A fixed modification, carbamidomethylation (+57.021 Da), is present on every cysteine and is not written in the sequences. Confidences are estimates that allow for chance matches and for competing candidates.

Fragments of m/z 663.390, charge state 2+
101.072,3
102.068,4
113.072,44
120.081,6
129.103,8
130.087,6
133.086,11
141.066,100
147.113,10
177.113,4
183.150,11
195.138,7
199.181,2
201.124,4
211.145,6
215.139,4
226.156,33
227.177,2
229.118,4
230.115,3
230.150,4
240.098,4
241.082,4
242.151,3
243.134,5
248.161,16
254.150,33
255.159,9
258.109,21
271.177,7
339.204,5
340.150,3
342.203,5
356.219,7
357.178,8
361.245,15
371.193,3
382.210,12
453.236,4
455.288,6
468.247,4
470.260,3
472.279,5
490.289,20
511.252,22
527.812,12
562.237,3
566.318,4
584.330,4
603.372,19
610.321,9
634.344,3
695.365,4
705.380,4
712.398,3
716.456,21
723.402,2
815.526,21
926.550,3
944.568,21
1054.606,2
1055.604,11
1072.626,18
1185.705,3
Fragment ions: 101.072 = immonium Q, 113.072 = a_1, 129.103 = y_1-H2O, 130.087 = y_1-NH3, 141.066 = b_1, 147.113 = y_1, 199.181 = int. II-CO, 201.124 = int. EV-CO, 215.139 = int. LT, 226.156 = a_2, 227.177 = int. II, 229.118 = int. EV, 230.115 = int. QE-CO, 230.150 = y_2-H2O, 240.098 = int. QE-H2O, 242.151 = int. IQ, 243.134 = int. IE, 248.161 = y_2, 254.150 = b_2, 258.109 = int. QE, 342.203 = int. EVI, 356.219 = int. IIE, 357.178 = int. QEV, 361.245 = y_3, 371.193 = int. IQE, 382.210 = b_3, 455.288 = int. EVII, 470.260 = int. IQEV, 472.279 = y_4-H2O, 490.289 = y_4, 511.252 = b_4, 527.812 = y_9-H2O++, 603.372 = y_5, 610.321 = b_5, 716.456 = y_6, 723.402 = b_6, 815.526 = y_7, 926.550 = y_8-H2O, 944.568 = y_8, 1055.604 = y_9-NH3, 1072.626 = y_9, 1185.705 = y_10
Plausible peptides:
- (+43.01)-PIQEVIIELTK, probability 99%
Modified residues: carbamylation on the N-terminus
Elemental formula: C60H104N14O19
Theoretical neutral mass: 1324.7602 Da
Intensity explained: 83%
Bond coverage: 10 of 10
Protein: All-trans-retinol dehydrogenase [NAD(+)] ADH4 (ADH4, P08319)
Location: 255-265
Protein's organism: Homo sapiens
Neutral mass: 1324.765 Da

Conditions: The biological material was derived from Homo sapiens. Experimental condition: method: Q Exactive, LC-MS/MS. Enzyme: trypsin. Fragmented by HCD.